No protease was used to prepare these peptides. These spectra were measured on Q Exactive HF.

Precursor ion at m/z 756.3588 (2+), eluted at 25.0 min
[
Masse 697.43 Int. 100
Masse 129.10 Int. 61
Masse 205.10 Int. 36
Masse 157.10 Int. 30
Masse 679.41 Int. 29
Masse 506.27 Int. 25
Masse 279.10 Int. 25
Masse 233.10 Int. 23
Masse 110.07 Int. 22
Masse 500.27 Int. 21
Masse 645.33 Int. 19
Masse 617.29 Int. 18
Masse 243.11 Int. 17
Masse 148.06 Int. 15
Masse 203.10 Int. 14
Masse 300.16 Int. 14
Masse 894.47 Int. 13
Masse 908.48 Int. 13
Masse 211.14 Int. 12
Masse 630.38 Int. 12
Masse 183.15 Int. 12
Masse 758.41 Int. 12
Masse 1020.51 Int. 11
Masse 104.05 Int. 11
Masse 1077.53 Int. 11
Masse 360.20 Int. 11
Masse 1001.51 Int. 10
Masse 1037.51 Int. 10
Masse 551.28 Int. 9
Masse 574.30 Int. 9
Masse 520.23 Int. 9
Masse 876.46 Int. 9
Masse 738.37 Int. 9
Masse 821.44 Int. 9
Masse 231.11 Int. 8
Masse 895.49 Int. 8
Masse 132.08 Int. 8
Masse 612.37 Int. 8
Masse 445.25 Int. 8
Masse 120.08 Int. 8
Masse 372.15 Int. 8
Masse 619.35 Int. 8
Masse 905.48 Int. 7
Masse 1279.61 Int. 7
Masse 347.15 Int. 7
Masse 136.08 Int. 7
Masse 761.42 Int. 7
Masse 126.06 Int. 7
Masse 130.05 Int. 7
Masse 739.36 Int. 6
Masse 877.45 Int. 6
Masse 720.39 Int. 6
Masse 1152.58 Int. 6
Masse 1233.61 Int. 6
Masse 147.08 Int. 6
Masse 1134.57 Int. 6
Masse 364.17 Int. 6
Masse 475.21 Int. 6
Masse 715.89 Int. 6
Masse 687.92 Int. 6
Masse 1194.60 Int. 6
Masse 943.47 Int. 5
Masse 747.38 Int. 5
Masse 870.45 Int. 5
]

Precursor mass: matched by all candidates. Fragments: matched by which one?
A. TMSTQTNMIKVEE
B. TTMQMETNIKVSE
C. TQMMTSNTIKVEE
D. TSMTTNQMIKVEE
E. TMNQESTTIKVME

E, i.e. TMNQESTTIKVME. The b and y ions that match come to 3 for A, 2 for B, 2 for C, 2 for D and 14 for E.

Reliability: 99%
Interpreted peaks: {"y1": 148.06, "y2": 279.10, "y4": 506.27, "y5": 619.35, "y6": 720.39, "y7": 821.44, "y8": 908.48, "y9": 1037.51, "y11": 1279.61, "b2": 233.10, "b3": 347.15, "b4": 475.21, "b10": 1134.57, "b11": 1233.61, "y1-H2O": 130.05, "y9-NH3": 1020.51, "y10-H2O^2": 574.30, "a2": 205.10, "internal-NQE": 372.15, "imm(M)": 104.05}